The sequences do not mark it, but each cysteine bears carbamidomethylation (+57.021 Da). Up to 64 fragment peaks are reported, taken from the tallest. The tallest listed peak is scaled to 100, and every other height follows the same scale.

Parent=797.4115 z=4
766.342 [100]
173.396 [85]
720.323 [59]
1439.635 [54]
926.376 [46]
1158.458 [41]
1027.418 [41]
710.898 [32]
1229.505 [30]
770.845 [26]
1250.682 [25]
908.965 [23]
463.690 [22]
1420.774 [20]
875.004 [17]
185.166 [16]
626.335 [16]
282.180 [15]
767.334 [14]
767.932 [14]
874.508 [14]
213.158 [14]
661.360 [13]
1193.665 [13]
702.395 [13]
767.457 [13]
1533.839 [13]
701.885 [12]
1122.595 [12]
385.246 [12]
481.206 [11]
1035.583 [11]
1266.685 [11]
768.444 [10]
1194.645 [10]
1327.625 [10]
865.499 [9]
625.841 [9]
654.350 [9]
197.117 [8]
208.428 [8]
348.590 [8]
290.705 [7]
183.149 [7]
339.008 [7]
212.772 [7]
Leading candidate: VLSSLLVHDASAGLGLLTPIAMTCPSTSSCK
Estimated probability: 99%
Runners-up: none found
Chemical formula: C136H232N36O45S3
Calculated mass: 3185.6134 Da
Precursor mass error: +1.1 ppm
Cleavages seen: 15 of 30
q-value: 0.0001
Protein's organism: Ferrimicrobium acidiphilum
Observed mass: 3185.617 Da
Order taken from the database: V1-L2, S3-A10, L14-G15, P19-I20, P25-T27, S28-K31
Fragment assignments: 481.206 = y4, 766.342 = y7, 926.376 = y8, 463.690 = y8++, 1027.418 = y9, 1158.458 = y10, 1229.505 = y11, 1439.635 = y13, 720.323 = y13++, 770.845 = y14++, 213.158 = b2, 1035.583 = b10, 1122.595 = b11, 1193.665 = b12, 1250.682 = b13, 625.841 = b13++, 1420.774 = b15, 710.898 = b15++, 1533.839 = b16, 874.508 = b18++, 282.180 = b3-H2O, 701.885 = b15-H2O++, 865.499 = b18-H2O++, 185.166 = a2, 385.246 = int. GLLT, 875.004 = b18++ iso1

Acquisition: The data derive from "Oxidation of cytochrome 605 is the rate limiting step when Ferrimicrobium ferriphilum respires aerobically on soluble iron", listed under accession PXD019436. The origin of the sample is Ferrimicrobium acidiphilum DSM 19497. Digest: trypsin. Acquired on Orbitrap Fusion with HCD.